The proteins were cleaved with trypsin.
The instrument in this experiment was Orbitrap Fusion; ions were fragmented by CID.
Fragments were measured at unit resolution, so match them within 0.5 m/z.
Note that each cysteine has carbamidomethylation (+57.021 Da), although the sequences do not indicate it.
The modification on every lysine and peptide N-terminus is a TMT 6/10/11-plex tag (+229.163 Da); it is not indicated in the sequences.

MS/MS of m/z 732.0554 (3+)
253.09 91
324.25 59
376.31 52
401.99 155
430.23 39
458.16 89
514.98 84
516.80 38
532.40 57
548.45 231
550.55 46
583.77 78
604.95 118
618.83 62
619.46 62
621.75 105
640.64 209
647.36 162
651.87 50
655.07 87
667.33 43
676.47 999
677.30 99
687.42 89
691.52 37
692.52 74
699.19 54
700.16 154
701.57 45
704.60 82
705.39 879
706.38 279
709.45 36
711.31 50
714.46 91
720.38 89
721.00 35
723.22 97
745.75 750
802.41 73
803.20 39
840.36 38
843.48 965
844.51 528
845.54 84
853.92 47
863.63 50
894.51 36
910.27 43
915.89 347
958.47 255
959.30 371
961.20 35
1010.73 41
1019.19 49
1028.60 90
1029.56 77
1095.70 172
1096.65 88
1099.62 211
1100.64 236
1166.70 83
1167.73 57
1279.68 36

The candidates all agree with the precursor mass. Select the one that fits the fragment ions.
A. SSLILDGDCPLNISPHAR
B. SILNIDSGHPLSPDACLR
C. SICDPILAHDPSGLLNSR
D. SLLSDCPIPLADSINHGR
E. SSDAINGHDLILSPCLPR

Option C: SICDPILAHDPSGLLNSR.

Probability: 99%
Peak annotations:
m/z 376.31: y3
m/z 430.23: b2
m/z 514.98: b7²⁺
m/z 548.45: y10²⁺
m/z 583.77: y11²⁺
m/z 618.83: b9²⁺
m/z 640.64: y12²⁺
m/z 667.33: b10-H2O²⁺
m/z 676.47: b10²⁺
m/z 687.42: b4-H2O
m/z 705.39: b4
m/z 706.38: b4 iso1
m/z 745.75: y14²⁺
m/z 802.41: b5
m/z 843.48: y8
m/z 844.51: y8 iso1
m/z 910.27: b15²⁺
m/z 958.47: y9
m/z 1028.60: b7
m/z 1095.70: y10
m/z 1096.65: y10 iso1
m/z 1099.62: b8
m/z 1166.70: y11
m/z 1167.73: y11 iso1
m/z 1279.68: y12